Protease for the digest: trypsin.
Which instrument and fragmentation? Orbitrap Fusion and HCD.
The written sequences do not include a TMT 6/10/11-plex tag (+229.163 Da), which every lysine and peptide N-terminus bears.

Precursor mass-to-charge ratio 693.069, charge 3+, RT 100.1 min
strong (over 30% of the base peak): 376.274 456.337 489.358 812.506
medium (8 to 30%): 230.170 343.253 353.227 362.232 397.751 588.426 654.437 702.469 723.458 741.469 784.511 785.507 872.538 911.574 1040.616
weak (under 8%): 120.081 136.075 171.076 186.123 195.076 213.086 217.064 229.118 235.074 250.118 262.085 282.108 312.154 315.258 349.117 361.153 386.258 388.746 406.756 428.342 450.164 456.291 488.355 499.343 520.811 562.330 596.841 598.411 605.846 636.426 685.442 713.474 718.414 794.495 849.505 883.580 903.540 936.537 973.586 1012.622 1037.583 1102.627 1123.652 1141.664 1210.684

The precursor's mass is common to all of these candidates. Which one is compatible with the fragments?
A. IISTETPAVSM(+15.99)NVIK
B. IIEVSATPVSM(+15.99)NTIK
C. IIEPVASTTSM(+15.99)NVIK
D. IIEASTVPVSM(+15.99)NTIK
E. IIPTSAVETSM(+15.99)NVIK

Option E. Matched ions (b and y): 9 for A, 6 for B, 11 for C, 6 for D and 15 for E.

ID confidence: 99%
Ion assignments:
mz,ion
217.064,internal-SM(+15.99)-H2O
229.118,internal-VE
230.170,whole tag
235.074,internal-SM(+15.99)
262.085,internal-M(+15.99)N
315.258,a(1)
343.253,b(1)
349.117,internal-SM(+15.99)N
361.153,internal-M(+15.99)NV
376.274,y(1)
428.342,a(2)
450.164,internal-TSM(+15.99)N
456.337,b(2)
489.358,y(2)
588.426,y(3)
636.426,b(4)-H2O
654.437,b(4)
685.442,y(4)-NH3
702.469,y(4)
713.474,a(5)
723.458,b(5)-H2O
741.469,b(5)
784.511,a(6)
785.507,y(5)-CH4SO
794.495,b(6)-H2O
812.506,b(6)
849.505,y(5)
872.538,y(6)-CH4SO
883.580,a(7)
911.574,b(7)
936.537,y(6)
973.586,y(7)-CH4SO
1012.622,a(8)
1037.583,y(7)
1040.616,b(8)
1102.627,y(8)-CH4SO
1123.652,b(9)-H2O
1141.664,b(9)
1210.684,b(10)-H2O